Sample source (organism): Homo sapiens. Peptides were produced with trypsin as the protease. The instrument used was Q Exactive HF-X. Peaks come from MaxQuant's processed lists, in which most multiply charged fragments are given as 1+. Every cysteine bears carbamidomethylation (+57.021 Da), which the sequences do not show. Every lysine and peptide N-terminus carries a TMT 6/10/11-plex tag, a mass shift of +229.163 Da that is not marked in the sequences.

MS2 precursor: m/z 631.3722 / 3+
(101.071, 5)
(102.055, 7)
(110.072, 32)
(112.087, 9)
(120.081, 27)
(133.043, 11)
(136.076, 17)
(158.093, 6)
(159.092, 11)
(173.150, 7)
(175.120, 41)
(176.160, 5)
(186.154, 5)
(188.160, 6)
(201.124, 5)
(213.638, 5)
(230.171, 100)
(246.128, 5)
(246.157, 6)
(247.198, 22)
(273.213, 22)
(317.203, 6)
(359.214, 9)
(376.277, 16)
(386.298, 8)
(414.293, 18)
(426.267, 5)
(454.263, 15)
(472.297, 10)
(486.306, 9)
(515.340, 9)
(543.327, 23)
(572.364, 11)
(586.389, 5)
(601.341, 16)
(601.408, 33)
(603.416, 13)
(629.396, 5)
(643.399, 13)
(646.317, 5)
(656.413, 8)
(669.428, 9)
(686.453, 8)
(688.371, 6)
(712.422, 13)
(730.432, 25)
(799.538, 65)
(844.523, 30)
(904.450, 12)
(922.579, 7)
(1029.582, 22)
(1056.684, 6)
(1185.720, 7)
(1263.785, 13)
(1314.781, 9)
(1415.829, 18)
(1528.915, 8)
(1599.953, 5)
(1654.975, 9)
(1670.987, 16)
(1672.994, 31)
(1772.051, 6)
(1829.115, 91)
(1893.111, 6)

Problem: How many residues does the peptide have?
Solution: Peptide length = 14 residues.

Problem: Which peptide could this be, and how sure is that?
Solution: AITGASLADIM(ox)AKR [confident]

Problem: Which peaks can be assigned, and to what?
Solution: 175.120 (y1), 603.416 (y3), 414.293 (b2), 515.340 (b3), 572.364 (b4), 643.399 (b5), 730.432 (b6), 1029.582 (b9), 158.093 (y1-NH3), 586.389 (y3-NH3), 686.453 (y4-CH4SO), 799.538 (y5-CH4SO), 1185.720 (y9-CH4SO), 712.422 (b6-H2O), 273.213 (a1), 386.298 (a2), 112.087 (Imm-R-NH3), 230.171 (intact tag)